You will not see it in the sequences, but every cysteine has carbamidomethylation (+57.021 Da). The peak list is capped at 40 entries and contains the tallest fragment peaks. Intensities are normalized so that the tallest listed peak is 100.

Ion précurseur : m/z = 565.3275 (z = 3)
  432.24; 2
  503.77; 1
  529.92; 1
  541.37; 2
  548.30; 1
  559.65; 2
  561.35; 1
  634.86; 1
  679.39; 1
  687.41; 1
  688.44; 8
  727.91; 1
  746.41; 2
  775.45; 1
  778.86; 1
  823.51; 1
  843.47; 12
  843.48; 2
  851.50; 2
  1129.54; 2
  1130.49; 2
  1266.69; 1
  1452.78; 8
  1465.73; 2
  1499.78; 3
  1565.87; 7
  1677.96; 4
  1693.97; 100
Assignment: KLSVLFYPWKPTSK (near certain)
PTMs: none; Molecular formula: C84H128N18O19; Intensity explained: 86%; Bond coverage: 8 of 13; Protein match: Beta-mannosidase (Manba, Q8K2I4); Measured neutral mass: 1692.961 Da
Assigned peaks:
  1693.97 prec
  843.47 y7
  1452.78 y12
  688.44 b6
  1565.87 y13
  746.41 y6
  559.65 prec-NH3³⁺
  432.24 y4
  851.50 b7
  541.37 b5
  503.77 y8²⁺
  1266.69 y10
  823.51 a7

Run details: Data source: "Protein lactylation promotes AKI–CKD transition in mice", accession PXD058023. Material from Mus musculus was analysed. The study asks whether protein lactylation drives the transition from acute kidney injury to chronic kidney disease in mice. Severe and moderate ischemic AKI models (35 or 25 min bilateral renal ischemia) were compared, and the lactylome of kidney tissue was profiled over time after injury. Sample details: material: kidney. The protein sample was treated with trypsin for digestion. Instrument used: timsTOF Pro. The software merged each recognised isotope cluster into one peak at charge 1.